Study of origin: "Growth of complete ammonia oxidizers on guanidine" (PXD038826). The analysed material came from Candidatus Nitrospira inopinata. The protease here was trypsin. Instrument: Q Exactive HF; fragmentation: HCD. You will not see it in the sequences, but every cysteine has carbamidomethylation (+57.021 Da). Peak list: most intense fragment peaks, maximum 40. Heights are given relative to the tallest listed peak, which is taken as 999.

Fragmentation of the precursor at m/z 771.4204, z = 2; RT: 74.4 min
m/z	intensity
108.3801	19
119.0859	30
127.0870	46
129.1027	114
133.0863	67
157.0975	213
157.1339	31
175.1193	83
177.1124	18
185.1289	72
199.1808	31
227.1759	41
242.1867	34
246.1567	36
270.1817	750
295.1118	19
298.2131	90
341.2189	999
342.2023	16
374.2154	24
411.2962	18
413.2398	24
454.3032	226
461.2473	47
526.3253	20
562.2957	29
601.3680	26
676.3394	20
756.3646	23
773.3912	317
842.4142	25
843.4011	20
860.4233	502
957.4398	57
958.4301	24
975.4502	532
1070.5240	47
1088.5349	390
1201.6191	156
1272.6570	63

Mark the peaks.
y1 175.1193; y2 246.1567; y3 374.2154; y4 461.2473; y5 562.2957; y6 676.3394; y7 773.3912; y8 860.4233; y9 975.4502; y10 1088.5349; y11 1201.6191; y12 1272.6570; b1 157.0975; b2 270.1817; b3 341.2189; b4 454.3032; y7-NH3 756.3646; y8-H2O 842.4142; y8-NH3 843.4011; y9-H2O 957.4398; y9-NH3 958.4301; y10-H2O 1070.5240; a1 129.1027; a2 242.1867; internal LA-CO 157.1339; internal LA 185.1289; internal LL-CO 199.1808; internal LL 227.1759; internal LAL 298.2131; internal LLD 342.2023; internal LALL 411.2962; internal ALLD 413.2398

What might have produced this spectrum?
1. (+43.01)-LLALLDSPNTSQAR 90%

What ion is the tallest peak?
m/z 341.2189 = b3; the first 3 residues (LLA), charge 1+.